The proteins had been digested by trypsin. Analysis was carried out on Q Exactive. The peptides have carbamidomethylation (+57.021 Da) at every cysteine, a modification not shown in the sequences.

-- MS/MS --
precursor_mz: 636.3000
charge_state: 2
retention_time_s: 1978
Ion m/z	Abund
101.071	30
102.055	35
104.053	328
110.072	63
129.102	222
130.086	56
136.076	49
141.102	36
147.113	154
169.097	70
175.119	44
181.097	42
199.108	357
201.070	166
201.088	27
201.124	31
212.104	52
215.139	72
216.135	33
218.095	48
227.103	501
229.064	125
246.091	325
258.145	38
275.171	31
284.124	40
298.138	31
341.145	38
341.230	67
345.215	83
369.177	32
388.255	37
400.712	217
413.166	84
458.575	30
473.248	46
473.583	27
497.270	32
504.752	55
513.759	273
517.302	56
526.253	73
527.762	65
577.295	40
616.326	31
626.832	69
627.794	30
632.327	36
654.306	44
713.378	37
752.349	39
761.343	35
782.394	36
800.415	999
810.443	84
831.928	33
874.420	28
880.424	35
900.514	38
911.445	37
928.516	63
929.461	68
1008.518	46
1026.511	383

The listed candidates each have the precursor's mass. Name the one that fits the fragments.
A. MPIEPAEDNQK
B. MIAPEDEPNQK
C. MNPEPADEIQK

C: MNPEPADEIQK.

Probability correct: 0.99
Assignments: 101.071 Q immonium | 102.055 E immonium | 104.053 M immonium | 129.102 y1-H2O | 130.086 y1-NH3 | 141.102 internal-PA-CO | 147.113 y1 | 169.097 internal-PA | 199.108 internal-PE-CO | 212.104 internal-NP | 218.095 a2 | 227.103 internal-PE | 229.064 b2-NH3 | 246.091 b2 | 258.145 y2-NH3 | 275.171 y2 | 284.124 internal-PAD | 298.138 internal-EPA | 341.145 internal-NPE | 388.255 y3 | 400.712 y7++ | 413.166 internal-EPAD | 504.752 y9-H2O++ | 513.759 y9++ | 517.302 y4 | 526.253 internal-PADEI | 632.327 y5 | 654.306 internal-PADEIQ | 800.415 y7 | 911.445 y8-H2O | 929.461 y8 | 1026.511 y9